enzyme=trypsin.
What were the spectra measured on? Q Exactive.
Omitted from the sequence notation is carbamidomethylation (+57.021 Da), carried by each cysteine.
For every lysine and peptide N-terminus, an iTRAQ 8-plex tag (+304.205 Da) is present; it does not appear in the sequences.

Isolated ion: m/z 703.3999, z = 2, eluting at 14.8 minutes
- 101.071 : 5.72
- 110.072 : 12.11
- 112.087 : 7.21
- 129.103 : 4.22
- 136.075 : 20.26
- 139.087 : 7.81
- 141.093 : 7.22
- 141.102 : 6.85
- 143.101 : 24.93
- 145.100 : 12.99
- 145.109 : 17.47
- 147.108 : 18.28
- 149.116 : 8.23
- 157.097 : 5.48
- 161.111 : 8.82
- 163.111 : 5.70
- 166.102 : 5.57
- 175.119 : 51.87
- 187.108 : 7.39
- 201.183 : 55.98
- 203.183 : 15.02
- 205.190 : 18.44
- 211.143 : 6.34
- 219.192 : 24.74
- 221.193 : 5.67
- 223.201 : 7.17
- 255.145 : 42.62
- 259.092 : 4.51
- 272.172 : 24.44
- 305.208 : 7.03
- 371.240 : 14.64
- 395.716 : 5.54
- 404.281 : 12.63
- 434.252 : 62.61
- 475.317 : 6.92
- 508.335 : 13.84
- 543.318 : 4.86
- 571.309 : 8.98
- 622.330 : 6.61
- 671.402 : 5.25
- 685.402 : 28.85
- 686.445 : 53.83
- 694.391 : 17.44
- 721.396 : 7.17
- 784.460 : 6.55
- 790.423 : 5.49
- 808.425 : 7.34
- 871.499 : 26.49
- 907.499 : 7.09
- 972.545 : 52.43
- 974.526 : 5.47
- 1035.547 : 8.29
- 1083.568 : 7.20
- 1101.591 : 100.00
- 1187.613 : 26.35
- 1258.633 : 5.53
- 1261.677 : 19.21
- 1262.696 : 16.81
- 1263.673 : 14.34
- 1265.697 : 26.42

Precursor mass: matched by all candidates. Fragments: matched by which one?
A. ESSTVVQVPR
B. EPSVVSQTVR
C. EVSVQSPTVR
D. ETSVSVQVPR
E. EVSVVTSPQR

D fits best. Matched b and y ions stand at 8 for A, 3 for B, 3 for C, 13 for D and 3 for E.

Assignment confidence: 99%
Peak labels: 101.071 [immonium Q] | 112.087 [immonium R-NH3] | 175.119 [y1+] | 255.145 [y2-NH3+] | 272.172 [y2+] | 371.240 [y3+] | 434.252 [b1+] | 622.330 [b3+] | 685.402 [y6+] | 694.391 [p-H2O++] | 721.396 [b4+] | 784.460 [y7+] | 790.423 [b5-H2O+] | 808.425 [b5+] | 871.499 [y8+] | 907.499 [b6+] | 972.545 [y9+] | 1035.547 [b7+]